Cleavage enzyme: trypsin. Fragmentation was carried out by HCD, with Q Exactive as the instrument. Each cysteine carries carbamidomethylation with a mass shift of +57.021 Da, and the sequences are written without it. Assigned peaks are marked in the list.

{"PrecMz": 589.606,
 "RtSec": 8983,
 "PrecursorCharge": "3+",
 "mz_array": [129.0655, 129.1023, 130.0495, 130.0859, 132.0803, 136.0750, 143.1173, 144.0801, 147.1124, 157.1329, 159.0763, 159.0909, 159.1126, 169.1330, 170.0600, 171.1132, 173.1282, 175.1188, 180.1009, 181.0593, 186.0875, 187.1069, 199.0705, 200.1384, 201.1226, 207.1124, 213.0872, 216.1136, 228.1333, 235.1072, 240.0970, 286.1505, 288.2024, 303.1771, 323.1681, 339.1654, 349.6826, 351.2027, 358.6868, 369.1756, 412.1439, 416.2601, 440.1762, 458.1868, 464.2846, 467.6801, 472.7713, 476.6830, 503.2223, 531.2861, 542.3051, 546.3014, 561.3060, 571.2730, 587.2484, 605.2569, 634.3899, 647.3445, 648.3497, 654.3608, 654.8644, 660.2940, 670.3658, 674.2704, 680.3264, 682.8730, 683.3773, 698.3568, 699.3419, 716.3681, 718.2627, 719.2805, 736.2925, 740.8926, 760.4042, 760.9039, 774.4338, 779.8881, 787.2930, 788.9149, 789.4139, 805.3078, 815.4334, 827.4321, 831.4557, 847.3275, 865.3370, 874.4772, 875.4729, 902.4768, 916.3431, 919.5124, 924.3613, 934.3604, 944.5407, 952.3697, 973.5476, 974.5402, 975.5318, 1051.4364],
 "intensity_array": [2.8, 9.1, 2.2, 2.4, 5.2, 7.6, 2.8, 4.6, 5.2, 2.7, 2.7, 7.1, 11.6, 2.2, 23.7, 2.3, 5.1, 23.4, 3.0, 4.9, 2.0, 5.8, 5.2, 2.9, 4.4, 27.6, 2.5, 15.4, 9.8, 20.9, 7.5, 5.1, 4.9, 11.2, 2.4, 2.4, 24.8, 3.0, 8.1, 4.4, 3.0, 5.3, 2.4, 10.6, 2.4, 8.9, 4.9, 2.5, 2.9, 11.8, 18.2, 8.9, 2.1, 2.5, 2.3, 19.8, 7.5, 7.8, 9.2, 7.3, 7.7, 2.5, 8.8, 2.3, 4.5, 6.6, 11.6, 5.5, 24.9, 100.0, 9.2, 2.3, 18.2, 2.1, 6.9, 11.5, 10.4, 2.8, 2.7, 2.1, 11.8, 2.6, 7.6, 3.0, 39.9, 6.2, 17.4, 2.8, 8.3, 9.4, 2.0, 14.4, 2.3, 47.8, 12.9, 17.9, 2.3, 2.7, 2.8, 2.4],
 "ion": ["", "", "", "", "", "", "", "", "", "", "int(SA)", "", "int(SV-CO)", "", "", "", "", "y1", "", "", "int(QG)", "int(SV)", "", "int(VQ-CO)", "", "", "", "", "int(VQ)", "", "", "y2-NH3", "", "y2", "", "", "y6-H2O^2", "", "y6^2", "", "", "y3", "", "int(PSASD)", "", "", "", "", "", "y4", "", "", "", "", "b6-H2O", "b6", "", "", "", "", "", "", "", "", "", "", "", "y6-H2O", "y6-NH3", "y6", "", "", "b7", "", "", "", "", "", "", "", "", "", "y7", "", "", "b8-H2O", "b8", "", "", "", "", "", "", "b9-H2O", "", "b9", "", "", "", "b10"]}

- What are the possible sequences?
    FPSASDMESVQGS[Formyl]IQR [90%]

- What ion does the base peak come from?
  The identity of the m/z 716.3681 peak is y6: the last 6 residues (QGSIQR), charge 1+.

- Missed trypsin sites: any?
  There are none.

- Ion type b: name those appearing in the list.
  b6, b7, b8, b9 and b10.

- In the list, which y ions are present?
  y1, y2, y3, y4, y6 and y7.